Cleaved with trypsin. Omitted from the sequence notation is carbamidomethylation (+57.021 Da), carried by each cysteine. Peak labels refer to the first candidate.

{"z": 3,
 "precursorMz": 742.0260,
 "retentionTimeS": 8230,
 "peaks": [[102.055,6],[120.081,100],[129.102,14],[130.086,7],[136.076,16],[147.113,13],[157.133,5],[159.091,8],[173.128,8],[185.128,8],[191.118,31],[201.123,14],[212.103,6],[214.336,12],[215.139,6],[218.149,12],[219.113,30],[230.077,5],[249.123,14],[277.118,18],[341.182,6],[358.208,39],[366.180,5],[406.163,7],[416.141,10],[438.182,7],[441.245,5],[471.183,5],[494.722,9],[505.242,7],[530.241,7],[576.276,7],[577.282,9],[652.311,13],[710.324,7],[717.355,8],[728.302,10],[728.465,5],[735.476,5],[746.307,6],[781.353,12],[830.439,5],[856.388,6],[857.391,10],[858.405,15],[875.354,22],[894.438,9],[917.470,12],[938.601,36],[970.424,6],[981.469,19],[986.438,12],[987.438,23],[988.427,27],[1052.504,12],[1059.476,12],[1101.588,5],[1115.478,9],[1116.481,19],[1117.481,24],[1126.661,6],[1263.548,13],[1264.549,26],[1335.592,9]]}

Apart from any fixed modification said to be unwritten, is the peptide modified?
Yes, the peptide has oxidation on M5 and oxidation on M17.

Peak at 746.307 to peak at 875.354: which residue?
Gap 129.047: glutamate (E), residue mass 129.043.

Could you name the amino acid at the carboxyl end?
K, lysine.

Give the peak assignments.
y1 +K at 147.11 | y3 +PN at 358.21 | y4 +M[Oxidation] at 505.24 | y5 +F at 652.31 | y6 +E at 781.35 | y7 +L at 894.44 | y8 +S at 981.47 | y9 +A at 1052.50 | b7 at 746.31 | b8 +E at 875.35 | b10 +LA at 1059.48 | y1-H2O at 129.10 | y1-NH3 at 130.09 | y3-NH3 at 341.18 | y4-CH4SO at 441.25 | y6-CH4SO at 717.36 | y7-CH4SO at 830.44 | y8-CH4SO at 917.47 | y10-CH4SO at 1101.59 | b7-H2O at 728.30 | b9-H2O at 970.42 | a1 at 102.06 | a2 at 201.12 | imm. F at 120.08

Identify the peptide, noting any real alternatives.
* EVQGM[Oxidation]NAELALASLEFM[Oxidation]PNK [99%]

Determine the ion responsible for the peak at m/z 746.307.
At m/z 746.307: b7, corresponding to the first 7 residues (EVQGMNA), charge 1+.